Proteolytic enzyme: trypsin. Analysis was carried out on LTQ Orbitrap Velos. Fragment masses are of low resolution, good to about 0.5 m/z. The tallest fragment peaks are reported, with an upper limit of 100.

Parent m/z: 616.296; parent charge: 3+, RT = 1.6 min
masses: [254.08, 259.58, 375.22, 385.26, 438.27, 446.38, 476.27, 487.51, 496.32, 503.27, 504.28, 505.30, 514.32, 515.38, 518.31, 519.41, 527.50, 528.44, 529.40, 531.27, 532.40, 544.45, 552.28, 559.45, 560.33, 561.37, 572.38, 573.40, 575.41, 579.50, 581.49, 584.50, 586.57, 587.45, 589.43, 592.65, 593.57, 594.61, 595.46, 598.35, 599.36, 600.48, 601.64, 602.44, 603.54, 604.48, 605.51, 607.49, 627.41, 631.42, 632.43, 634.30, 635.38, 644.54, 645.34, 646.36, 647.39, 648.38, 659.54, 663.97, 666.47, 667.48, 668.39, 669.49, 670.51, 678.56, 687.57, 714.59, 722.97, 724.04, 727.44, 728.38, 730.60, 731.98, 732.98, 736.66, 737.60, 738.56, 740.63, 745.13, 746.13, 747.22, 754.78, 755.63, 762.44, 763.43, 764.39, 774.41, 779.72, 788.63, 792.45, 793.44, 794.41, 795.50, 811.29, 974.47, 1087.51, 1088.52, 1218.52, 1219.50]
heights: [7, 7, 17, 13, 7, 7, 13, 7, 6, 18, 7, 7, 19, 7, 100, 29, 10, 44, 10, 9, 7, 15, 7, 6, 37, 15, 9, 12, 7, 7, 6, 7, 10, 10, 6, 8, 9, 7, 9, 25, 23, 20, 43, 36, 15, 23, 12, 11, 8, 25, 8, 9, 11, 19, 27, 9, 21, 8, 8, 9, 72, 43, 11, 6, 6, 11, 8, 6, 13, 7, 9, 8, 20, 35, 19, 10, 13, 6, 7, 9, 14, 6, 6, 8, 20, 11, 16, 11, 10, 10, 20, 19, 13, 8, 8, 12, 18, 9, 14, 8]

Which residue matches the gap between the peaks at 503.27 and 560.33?
The residue matching the gap of 57.06 is glycine (G), residue mass 57.02.

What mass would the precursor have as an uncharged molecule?
Take the m/z, subtract 1.00728, multiply what remains by 3, and you get 1845.866 Da.

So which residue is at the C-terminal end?
Arginine, written R.

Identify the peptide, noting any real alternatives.
GTIIEMFNM[+15.9949]FSGGALSR
Probability: 99%

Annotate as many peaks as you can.
b3-H2O 254.08
y3 375.22
b4 385.26
y4 446.38
b5-H2O 496.32
y5 503.27
y5 13C 504.28
b5 514.32
b5 13C 515.38
b9-H2O++ 518.31
b9++ 527.50
y10++ 528.44
y6 560.33
y6 13C 561.37
y11++ 601.64
b6-H2O 627.41
b11-H2O++ 635.38
b11++ 644.54
b6 645.34
b6 13C 646.36
y7 647.39
y7 13C 648.38
b12-H2O++ 663.97
y13++ 731.98
a7 764.39
b7-H2O 774.41
y14++ 788.63
b7 792.45